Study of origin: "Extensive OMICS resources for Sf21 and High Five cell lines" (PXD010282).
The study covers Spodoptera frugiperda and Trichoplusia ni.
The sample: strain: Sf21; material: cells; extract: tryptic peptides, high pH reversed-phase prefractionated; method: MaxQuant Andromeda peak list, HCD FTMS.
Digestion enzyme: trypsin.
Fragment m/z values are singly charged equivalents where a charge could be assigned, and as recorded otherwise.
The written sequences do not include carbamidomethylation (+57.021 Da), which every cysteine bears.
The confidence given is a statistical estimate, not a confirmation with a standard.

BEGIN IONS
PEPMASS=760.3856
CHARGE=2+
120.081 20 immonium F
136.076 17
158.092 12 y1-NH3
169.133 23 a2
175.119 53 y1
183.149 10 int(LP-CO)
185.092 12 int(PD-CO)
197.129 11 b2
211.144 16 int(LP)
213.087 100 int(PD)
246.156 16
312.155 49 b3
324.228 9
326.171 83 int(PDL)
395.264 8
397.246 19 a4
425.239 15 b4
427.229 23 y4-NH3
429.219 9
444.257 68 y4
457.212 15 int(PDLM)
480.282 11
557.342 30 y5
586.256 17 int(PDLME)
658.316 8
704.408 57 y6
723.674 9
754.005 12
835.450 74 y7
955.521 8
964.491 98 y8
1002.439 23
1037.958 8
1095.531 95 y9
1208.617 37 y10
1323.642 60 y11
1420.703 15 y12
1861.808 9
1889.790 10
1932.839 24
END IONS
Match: VPDLMEMFLPATR
Estimated confidence: 99%
Other candidates: nothing close
Modified residues: none; Molecular formula: C68H110N16O19S2; Precursor mass error: -0.5 ppm; Matched intensity: 85%; Cleavages seen: 10 of 12; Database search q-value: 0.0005; Measured neutral mass: 1518.757 Da